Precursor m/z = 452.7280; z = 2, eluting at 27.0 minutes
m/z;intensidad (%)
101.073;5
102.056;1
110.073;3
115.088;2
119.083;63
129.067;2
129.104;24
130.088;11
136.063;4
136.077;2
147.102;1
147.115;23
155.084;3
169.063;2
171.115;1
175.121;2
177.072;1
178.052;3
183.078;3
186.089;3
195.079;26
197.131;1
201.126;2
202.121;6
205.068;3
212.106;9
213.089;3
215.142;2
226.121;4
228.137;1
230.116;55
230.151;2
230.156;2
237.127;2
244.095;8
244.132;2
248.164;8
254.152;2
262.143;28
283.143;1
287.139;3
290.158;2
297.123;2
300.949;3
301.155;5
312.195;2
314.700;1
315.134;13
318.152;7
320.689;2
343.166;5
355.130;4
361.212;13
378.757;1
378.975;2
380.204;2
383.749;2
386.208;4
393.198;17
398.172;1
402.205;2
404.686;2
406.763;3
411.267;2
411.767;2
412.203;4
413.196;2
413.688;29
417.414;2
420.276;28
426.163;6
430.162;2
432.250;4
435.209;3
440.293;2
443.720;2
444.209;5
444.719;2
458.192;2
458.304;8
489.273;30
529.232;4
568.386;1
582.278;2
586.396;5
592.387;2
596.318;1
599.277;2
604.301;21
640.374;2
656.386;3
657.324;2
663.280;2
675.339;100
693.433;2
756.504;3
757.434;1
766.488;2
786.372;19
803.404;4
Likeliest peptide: TQADGAVDK
Confidence: almost certain
PTMs: none | Elemental formula: C36H61N11O16 | Error: +12.9 ppm | Matched intensity: 57% | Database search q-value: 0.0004 | Precursor neutral mass: 903.441 Da | Termini: one end was not made by the enzyme
Explained peaks: [(101.073, "Imm-Q"), (129.067, "int(GA)"), (129.104, "y1-H2O"), (130.088, "y1-NH3"), (147.115, "y1"), (171.115, "int(AV)"), (202.121, "a2"), (212.106, "b2-H2O"), (213.089, "b2-NH3"), (228.137, "int(GAV)"), (230.116, "b2"), (244.095, "int(ADG)"), (244.132, "y2-H2O"), (262.143, "y2"), (283.143, "b3-H2O"), (301.155, "b3"), (315.134, "int(QAD)"), (343.166, "int(DGAV)"), (361.212, "y3"), (393.198, "y8-H2O++"), (398.172, "b4-H2O"), (402.205, "y8++"), (432.250, "y4"), (443.720, "prec-H2O++"), (489.273, "y5"), (604.301, "y6"), (657.324, "y7-H2O"), (675.339, "y7"), (786.372, "y8-NH3"), (803.404, "y8")]

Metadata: Recorded for this sample: material: bacterial cells; medium: meat simulation medium; time: exponential growth phase. Peptides were generated by digestion with trypsin. Acquired on Q Exactive HF-X with HCD.